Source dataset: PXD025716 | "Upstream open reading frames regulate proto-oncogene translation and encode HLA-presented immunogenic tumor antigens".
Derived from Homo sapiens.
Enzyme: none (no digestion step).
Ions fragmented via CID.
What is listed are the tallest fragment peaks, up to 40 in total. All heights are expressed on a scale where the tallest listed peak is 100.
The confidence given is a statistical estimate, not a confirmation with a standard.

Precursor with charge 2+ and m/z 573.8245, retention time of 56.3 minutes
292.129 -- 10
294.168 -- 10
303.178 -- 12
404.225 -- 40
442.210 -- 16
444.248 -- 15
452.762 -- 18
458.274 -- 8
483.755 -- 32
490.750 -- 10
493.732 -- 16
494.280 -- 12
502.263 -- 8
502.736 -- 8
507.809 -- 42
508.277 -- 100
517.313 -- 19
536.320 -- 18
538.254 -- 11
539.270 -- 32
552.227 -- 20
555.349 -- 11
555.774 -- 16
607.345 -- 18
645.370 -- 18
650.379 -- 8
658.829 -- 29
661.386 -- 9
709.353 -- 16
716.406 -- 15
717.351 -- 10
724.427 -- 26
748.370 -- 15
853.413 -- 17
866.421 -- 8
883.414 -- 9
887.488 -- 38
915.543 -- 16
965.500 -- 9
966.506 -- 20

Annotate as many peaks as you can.
294.168 (b2 +HR), 724.427 (b6), 887.488 (b7 +Y), 444.248 (b7++), 508.277 (b8++ +Q)

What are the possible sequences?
{"HRLGLFYQL": 0.98}

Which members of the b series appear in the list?
b2, b6, b7 and b8.

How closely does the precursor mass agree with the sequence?
The calculated m/z is 573.8246, so the error is -0.1 ppm.

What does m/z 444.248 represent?
At m/z 444.248 the ion is b7++, which denotes the first 7 residues (HRLGLFY), charge 2+.

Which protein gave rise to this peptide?
2-hydroxyacyl-CoA lyase 2 (ILVBL, A1L0T0), residues 34 to 42.